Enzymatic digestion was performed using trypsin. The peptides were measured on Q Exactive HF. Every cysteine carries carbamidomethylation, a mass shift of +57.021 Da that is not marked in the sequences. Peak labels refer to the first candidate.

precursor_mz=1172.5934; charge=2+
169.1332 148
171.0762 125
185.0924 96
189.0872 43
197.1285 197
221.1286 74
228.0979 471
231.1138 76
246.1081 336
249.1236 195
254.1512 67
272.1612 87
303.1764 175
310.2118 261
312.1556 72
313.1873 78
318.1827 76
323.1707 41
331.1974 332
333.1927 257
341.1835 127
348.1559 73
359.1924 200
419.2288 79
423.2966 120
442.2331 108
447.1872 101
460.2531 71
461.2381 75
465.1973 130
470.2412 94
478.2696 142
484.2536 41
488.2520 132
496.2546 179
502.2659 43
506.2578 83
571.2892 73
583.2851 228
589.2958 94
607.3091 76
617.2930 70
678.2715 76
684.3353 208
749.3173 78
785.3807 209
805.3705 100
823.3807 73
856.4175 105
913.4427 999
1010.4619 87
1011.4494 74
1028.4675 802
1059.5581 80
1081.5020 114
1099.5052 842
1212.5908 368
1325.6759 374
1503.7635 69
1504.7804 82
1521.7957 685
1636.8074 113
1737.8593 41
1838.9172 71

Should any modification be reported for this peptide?
Yes, the following: deamidation on N14.

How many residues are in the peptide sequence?
It has 22 residues.

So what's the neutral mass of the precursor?
The value is 2343.172 Da, the product of (m/z − 1.00728) and 2.

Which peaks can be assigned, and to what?
ion	m/z
b2-H2O	171.0762
b2	189.0872
b3-H2O	228.0979
b3	246.1081
int. TGL-H2O	254.1512
int. TGL	272.1612
int. PVL	310.2118
int. DPV	312.1556
int. GLF	318.1827
a4	331.1974
y2	333.1927
b4-H2O	341.1835
b4	359.1924
int. TGLF	419.2288
int. FTTD	465.1973
a5	478.2696
b5-H2O	488.2520
y3	496.2546
b5	506.2578
b6-H2O	589.2958
b6	607.3091
b8-H2O	805.3705
b8	823.3807
y11	1212.5908
y12	1325.6759
y14-NH3	1504.7804
y14	1521.7957
y15	1636.8074
y16	1737.8593
y17	1838.9172

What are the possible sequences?
STGLFTTDPVLVAN[Deamidated]GATTTYWK
ID confidence: 0.85
Next best: none found